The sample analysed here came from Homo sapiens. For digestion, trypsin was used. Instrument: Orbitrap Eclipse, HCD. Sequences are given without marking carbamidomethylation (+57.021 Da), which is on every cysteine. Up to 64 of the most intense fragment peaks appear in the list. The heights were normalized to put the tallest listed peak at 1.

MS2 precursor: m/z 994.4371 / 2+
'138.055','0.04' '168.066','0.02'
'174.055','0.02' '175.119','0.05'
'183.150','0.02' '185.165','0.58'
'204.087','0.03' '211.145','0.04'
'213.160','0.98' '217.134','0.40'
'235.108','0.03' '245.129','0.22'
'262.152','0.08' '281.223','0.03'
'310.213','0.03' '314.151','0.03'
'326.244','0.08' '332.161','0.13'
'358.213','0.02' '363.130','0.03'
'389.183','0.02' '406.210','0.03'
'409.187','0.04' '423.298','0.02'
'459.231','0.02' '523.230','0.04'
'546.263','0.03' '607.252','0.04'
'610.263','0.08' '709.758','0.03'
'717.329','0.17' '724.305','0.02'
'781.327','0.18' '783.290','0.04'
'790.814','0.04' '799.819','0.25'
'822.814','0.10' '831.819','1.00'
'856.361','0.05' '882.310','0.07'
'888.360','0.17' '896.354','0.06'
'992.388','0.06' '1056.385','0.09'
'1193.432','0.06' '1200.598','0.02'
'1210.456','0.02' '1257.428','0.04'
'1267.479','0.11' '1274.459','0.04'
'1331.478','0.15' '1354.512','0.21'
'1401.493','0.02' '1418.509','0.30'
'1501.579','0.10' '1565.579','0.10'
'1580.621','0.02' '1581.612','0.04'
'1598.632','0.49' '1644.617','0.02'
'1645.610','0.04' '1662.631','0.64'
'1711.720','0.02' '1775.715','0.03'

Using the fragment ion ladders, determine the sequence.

With a charge of 2+, the precursor at m/z 994.4371 amounts to 1986.860 Da as a neutral molecule.

y ions, from the C-terminus, starting at water plus a proton (19.018):
y1 175.119: +156.101 = R
y2 262.152: +87.033 = S
y3 409.187: +147.035 = M(+15.99)
y4 523.230: +114.043 = N
y5 610.263: +87.033 = S
y6 724.305: +114.042 = N
y7 781.327: +57.022 = G
y8 896.354: +115.027 = D
y9 1056.385: +160.031 = C(+57.02)
y ion 1274.459: +218.074 = possibly A + M(+15.99), or M + S
y ion 1331.478: +57.019 = G
y ion 1418.509: +87.031 = S
y ion 1565.579: +147.070 = F
y ion 1662.631: +97.052 = P
y ion 1775.715: +113.084 = L/I
The gap from the last y ion to the whole peptide (MH+) is 212.15, which corresponds to possibly L/I + V

b series, N-terminal end first, starting from the mass of a proton (1.007):
b2 213.160: +212.153 = possibly L/I + V
b3 326.244: +113.084 = L/I
b4 423.298: +97.054 = P

What the steps support is (212.153 Da)LPFSG(218.074 Da)CDGNSNM(ox)SR; they leave the rest open. Mass does not tell L from I, so L stands for either.

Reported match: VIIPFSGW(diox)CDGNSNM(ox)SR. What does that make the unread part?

212.153: VI, 212.152 by calculation
218.074: W(diox), 218.069 by calculation
Peptide mass: 1986.856 Da (calculated).

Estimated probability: 90%
Assignments:
  175.119 y1+
  262.152 y2+
  409.187 y3+
  523.230 y4+
  610.263 y5+
  724.305 y6+
  781.327 y7+
  896.354 y8+
  1056.385 y9+
  1274.459 y10+
  1331.478 y11+
  1418.509 y12+
  709.758 y12++
  1565.579 y13+
  783.290 y13++
  1662.631 y14+
  831.819 y14++
  1775.715 y15+
  888.360 y15++
  213.160 b2+
  326.244 b3+
  423.298 b4+
  459.231 y4-CH4SO+
  546.263 y5-CH4SO+
  717.329 y7-CH4SO+
  992.388 y9-CH4SO+
  1210.456 y10-CH4SO+
  1257.428 y10-NH3+
  1267.479 y11-CH4SO+
  1354.512 y12-CH4SO+
  1401.493 y12-NH3+
  1501.579 y13-CH4SO+
  1598.632 y14-CH4SO+
  1644.617 y14-H2O+
  1645.610 y14-NH3+
  799.819 y14-CH4SO++
  822.814 y14-H2O++
  1711.720 y15-CH4SO+
  856.361 y15-CH4SO++
  185.165 a2+
  183.150 internal IP-CO
  211.145 internal IP
  217.134 internal PF-CO
  235.108 internal FS
  245.129 internal PF
  314.151 internal PFS-H2O
  332.161 internal PFS
  358.213 internal IPF
  363.130 internal SGW(diox)
  389.183 internal PFSG
  607.252 internal PFSGW(diox)